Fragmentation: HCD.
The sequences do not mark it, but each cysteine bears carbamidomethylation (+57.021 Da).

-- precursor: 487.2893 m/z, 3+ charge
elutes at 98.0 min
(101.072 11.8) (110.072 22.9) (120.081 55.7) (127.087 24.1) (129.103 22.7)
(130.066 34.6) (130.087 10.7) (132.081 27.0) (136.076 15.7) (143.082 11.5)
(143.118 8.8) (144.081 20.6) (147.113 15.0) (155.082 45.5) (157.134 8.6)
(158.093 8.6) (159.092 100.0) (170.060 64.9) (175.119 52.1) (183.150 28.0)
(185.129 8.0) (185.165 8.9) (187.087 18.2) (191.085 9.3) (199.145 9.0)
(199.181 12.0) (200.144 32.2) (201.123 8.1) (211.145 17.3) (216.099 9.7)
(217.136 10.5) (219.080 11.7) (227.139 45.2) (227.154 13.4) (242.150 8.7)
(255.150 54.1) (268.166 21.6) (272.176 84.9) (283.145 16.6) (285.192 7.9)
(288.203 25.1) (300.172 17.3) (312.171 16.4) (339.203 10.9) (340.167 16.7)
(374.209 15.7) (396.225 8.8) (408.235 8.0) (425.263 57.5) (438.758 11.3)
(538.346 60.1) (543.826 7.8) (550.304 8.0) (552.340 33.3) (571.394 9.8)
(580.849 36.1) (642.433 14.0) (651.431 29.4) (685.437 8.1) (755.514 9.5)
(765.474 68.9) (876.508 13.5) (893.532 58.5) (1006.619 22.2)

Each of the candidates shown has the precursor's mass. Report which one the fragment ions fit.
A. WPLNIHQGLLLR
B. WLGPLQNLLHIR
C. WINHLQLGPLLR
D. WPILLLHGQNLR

WLGPLQNLLHIR (B). Matched b and y ions: 3 for A, 11 for B, 4 for C and 2 for D.

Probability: 0.99
Peak labels: Q immonium (101.07), H immonium (110.07), int(GP-CO) (127.09), int(GP) (155.08), y1-NH3 (158.09), W immonium (159.09), y1 (175.12), int(PL-CO) (183.15), int(PL) (211.15), int(LQ) (242.15), int(LGP) (268.17), a2 (272.18), y2 (288.20), b2 (300.17), int(PLQ) (339.20), int(GPLQ) (396.23), y3-NH3 (408.24), y3 (425.26), y7-NH3^2 (438.76), y4 (538.35), y9-NH3^2 (543.83), y9^2 (552.34), y10^2 (580.85), y5 (651.43), y6 (765.47), y7-NH3 (876.51), y7 (893.53), y8 (1006.62)